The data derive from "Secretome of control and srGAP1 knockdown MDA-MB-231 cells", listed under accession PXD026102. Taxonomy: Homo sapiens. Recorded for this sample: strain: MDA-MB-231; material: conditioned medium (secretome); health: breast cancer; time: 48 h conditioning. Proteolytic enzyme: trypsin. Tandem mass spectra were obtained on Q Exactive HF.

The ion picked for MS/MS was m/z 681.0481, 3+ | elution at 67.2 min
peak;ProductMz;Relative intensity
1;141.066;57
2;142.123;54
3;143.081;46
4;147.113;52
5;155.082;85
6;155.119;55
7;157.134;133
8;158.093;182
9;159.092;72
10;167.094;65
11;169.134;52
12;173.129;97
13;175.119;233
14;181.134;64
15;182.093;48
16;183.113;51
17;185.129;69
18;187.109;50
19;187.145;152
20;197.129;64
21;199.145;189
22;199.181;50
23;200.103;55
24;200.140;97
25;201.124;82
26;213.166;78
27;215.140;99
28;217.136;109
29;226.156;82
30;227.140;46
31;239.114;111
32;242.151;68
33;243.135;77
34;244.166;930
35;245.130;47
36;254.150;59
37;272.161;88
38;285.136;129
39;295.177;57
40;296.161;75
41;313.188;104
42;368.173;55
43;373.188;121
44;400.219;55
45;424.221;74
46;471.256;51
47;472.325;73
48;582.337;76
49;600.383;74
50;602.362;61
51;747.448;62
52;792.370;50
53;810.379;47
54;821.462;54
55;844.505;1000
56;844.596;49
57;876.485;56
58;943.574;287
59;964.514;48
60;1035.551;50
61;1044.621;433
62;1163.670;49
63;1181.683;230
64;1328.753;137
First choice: [Carbamidomethyl]-TLQALEFHTVPFQLLAR
Confidence: 75%
Interpreted peaks: 157.134 (internal-AL-CO) | 158.093 (y1-NH3) | 169.134 (internal-VP-CO) | 173.129 (internal-TV-CO) | 175.119 (y1) | 183.113 (internal-TV-H2O) | 185.129 (internal-AL) | 197.129 (internal-VP) | 200.103 (internal-QA) | 201.124 (internal-TV) | 215.140 (internal-LE-CO) | 217.136 (internal-PF-CO) | 239.114 (internal-HT) | 242.151 (internal-LQ) | 243.135 (internal-LE) | 244.166 (a2) | 245.130 (internal-PF) | 254.150 (b2-H2O) | 272.161 (b2) | 285.136 (internal-FH) | 313.188 (internal-LQA) | 373.188 (internal-PFQ) | 400.219 (b3) | 471.256 (b4) | 472.325 (y4) | 582.337 (y10-H2O++) | 600.383 (y5) | 747.448 (y6) | 821.462 (y14++) | 844.505 (y7) | 876.485 (y15-H2O++) | 943.574 (y8) | 1044.621 (y9) | 1163.670 (y10-H2O) | 1181.683 (y10) | 1328.753 (y11)